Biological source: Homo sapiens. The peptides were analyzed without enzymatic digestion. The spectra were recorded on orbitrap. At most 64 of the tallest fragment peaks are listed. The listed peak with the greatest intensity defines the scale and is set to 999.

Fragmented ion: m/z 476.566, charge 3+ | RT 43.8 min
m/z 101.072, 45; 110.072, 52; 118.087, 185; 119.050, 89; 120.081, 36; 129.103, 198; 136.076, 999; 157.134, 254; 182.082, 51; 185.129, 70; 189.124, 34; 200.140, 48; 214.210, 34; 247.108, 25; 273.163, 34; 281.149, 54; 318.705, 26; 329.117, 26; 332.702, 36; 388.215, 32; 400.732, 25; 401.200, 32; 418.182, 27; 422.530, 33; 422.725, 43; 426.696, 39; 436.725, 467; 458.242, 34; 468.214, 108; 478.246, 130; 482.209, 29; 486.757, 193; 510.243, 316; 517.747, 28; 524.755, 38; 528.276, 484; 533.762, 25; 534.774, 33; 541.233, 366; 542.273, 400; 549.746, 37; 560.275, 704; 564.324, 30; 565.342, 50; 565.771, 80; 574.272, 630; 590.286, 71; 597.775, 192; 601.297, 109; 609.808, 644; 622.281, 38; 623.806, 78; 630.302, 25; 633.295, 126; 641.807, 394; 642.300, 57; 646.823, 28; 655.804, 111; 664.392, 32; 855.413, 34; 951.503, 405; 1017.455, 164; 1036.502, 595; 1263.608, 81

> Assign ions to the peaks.
- y1, 118.087
- y2, 281.149
- y9++, 622.281
- b2, 185.129
- b7++, 436.725
- b8++, 510.243
- b9++, 574.272
- b10++, 655.804
- y9-CH4SO++, 590.286
- b7-NH3, 855.413
- a2, 157.134
- imm Q, 101.072
- imm Y, 136.076

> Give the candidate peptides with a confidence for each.
ALMRERDM[+15.9949]QYV - 98%

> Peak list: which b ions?
b2, b7, b8, b9 and b10.

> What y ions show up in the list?
y1, y2 and y9.

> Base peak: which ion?
m/z 136.076, ion imm Y, the immonium ion of tyrosine.

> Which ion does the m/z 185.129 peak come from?
The peak at m/z 185.129 is the ion b2, which here means the first 2 residues (AL), charge 1+.